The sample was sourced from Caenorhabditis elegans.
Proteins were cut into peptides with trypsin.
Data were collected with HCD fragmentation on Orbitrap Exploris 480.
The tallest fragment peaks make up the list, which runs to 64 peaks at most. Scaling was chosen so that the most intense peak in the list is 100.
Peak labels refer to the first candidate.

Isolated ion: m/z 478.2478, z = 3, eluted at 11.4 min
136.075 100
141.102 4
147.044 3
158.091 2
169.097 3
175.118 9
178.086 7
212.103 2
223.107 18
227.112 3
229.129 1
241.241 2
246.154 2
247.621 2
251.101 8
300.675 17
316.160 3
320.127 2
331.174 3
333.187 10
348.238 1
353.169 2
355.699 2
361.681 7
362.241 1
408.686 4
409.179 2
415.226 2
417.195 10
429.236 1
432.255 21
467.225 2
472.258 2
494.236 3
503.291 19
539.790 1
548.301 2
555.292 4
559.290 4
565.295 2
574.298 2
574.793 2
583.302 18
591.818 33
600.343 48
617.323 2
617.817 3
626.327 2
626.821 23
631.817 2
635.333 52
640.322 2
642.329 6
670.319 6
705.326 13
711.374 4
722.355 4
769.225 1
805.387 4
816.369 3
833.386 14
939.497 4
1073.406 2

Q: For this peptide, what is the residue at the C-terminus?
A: R = arginine.

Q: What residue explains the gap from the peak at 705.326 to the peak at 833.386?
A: The gap equals 128.060 and corresponds to glutamine (Q), which has a residue mass of 128.059.

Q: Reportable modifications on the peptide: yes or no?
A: Modifications to report: none.

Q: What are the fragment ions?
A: 175.118 = y1 | 246.154 = y2 | 333.187 = y3 | 432.255 = y4 | 503.291 = y5 | 600.343 = y6 | 300.675 = y6++ | 939.497 = y9 | 548.301 = y10++ | 591.818 = y11++ | 635.333 = y12++ | 251.101 = b2 | 494.236 = b4 | 247.621 = b4++ | 705.326 = b6 | 353.169 = b6++ | 833.386 = b7 | 417.195 = b7++ | 158.091 = y1-NH3 | 229.129 = y2-NH3 | 316.160 = y3-NH3 | 415.226 = y4-NH3 | 711.374 = y7-NH3 | 355.699 = y7-H2O++ | 539.790 = y10-NH3++ | 583.302 = y11-NH3++ | 626.327 = y12-H2O++ | 626.821 = y12-NH3++ | 408.686 = b7-NH3++ | 223.107 = a2 | 805.387 = a7 | 141.102 = internal-PA-CO | 169.097 = internal-PA | 212.103 = internal-PN | 331.174 = internal-SSR | 136.075 = imm Y

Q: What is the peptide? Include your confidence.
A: YSSRPNQPAVSAR (0.99)

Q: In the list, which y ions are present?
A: y1, y2, y3, y4, y5, y6, y9, y10, y11 and y12.

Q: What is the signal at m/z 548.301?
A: m/z 548.301 corresponds to y10++, i.e. the last 10 residues (RPNQPAVSAR), charge 2+.

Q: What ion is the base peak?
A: The peak at m/z 136.075 comes from imm Y, that is, the immonium ion of tyrosine.